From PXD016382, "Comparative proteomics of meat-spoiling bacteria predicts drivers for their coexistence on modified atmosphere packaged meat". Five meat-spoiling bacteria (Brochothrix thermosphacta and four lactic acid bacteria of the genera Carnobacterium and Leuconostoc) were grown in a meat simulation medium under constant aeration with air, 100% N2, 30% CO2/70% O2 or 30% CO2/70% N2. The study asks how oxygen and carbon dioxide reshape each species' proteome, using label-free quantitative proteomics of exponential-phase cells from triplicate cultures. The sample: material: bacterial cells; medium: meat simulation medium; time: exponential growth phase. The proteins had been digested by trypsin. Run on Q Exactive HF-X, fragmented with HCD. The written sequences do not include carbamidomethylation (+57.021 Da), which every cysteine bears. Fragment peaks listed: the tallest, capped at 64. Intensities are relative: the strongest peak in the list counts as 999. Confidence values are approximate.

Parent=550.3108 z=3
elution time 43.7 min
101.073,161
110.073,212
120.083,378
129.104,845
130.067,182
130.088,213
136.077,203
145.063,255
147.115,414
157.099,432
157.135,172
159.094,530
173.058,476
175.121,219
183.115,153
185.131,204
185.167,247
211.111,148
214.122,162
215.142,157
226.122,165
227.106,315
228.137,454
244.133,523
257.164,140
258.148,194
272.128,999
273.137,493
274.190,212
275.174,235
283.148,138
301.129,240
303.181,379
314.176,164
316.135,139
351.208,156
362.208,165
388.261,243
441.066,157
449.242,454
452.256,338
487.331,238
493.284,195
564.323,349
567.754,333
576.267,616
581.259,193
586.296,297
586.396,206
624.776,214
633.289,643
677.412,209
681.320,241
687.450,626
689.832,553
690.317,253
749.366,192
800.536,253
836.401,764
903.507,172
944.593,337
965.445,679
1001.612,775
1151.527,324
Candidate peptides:
#1 IKTNSTTPEIAAAFGK [90%]
Mods: none; Chemical formula: C73H121N19O24; Error: +16.6 ppm; Explained intensity: 16%; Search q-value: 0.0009; Source protein: GntR family transcriptional regulator (RAK27_10255, A0AAW9JUU5); Stretches of unproven order: I1-T7, P8-E9, F14-G15
Annotation: 147.115 [y1], 351.208 [y3], 493.284 [y5], 564.323 [y6], 677.412 [y7], 903.507 [y9], 452.256 [y9(2+)], 129.104 [y1-18], 130.088 [y1-17], 120.083 [immonium F]
Further peaks fit a co-eluting peptide: DGVLNWESYHSSQK [z=3] - 173.058 [b2], 272.128 [b3], 275.174 [y2], 362.208 [y3], 449.242 [y4], 749.366 [y6], 836.401 [y7], 965.445 [y8], 1151.527 [y9]